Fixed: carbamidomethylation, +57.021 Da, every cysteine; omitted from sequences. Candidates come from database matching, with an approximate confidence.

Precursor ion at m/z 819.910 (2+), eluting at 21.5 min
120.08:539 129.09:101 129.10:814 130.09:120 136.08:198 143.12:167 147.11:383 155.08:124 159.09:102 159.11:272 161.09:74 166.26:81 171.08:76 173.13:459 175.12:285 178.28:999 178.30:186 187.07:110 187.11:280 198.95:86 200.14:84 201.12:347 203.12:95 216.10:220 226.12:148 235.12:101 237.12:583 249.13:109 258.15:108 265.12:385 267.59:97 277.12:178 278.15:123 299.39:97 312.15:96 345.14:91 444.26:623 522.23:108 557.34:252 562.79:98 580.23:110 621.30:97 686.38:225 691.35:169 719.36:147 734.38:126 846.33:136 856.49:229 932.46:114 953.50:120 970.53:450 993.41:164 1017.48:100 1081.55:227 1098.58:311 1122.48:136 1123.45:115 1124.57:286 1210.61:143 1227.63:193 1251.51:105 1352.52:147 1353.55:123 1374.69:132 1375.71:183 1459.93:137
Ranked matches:
- TYFEQNGLELPTAR, probability 99%
Modifications: none
Formula: C73H111N19O24
Theoretical neutral mass: 1637.8049 Da
Explained intensity: 35%
Bonds covered: 9 of 13
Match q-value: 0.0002
Source protein: Coiled-coil domain-containing protein 39 (Ccdc39, Q9D5Y1)
Location: 857-870
Taxon: Mus musculus
Assigned peaks: y1 at 175.12, y4 at 444.26, y5 at 557.34, y6 at 686.38, y8 at 856.49, y9 at 970.53, y10 at 1098.58, y11 at 1227.63, y12 at 1374.69, b2 at 265.12, y9-NH3 at 953.50, y10-NH3 at 1081.55, y11-NH3 at 1210.61, a2 at 237.12, immonium F at 120.08, immonium Y at 136.08

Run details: Organism: Mus musculus. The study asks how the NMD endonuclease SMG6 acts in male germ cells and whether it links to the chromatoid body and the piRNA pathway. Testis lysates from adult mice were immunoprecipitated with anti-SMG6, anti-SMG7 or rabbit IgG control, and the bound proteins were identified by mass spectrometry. Experimental condition: material: chromatoid body from testis; genotype: control (Smg6 floxed, Ngn3-Cre negative); extract: DDX4 immunoprecipitation (chromatoid body isolation). Cleavage enzyme: trypsin. Instrument: LTQ Orbitrap Elite; fragmentation: HCD.